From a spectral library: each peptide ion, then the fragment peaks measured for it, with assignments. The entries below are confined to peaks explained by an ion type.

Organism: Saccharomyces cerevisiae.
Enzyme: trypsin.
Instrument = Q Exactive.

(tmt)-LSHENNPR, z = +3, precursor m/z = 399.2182
* 110.071/100 "immonium H"
* 112.087/6 "immonium R-17"
* 158.093/21 "y1-17"
* 175.119/32 "y1"
* 230.171/33 "tag ion"
* 255.146/19 "y2-17"
* 272.172/10 "y2"
* 315.260/6 "a1"
* 343.255/14 "b1"
* 402.292/6 "a2"
* 412.277/5 "b2-18"
* 430.286/18 "b2"
* 500.259/8 "y4"
How sure: 98%

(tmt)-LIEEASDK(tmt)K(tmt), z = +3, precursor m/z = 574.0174
* 230.171/100 "tag ion"
* 315.260/8 "a1"
* 343.255/16 "b1"
* 367.271/7 "y2^2+"
* 376.277/48 "y1"
* 456.340/4 "b2"
* 585.384/5 "b3"
* 632.864/3 "y7^2+"
* 633.364/4 "y7^2+ isotope"
* 689.405/4 "y8^2+"
How sure: 98%

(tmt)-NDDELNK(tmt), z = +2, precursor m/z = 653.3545
* 230.171/100 "tag ion"
* 316.219/6 "a1"
* 344.214/14 "b1"
* 360.104/2 "int(DDE)"
* 376.276/22 "y1"
* 459.241/29 "b2"
* 473.293/5 "y2-17"
* 490.320/21 "y2"
* 557.241/2 "b3-17"
* 574.268/52 "b3"
* 603.404/18 "y3"
* 644.350/6 "precursor-18^2+"
* 644.844/13 "precursor-17^2+"
* 675.316/12 "a4"
* 686.282/2 "b4-17"
* 703.311/36 "b4"
* 714.435/5 "y4-18"
* 732.446/24 "y4"
* 788.399/11 "a5"
* 816.395/16 "b5"
* 847.473/17 "y5"
* 902.443/3 "a6"
* 930.437/16 "b6"
* 962.500/10 "y6"
How sure: 99%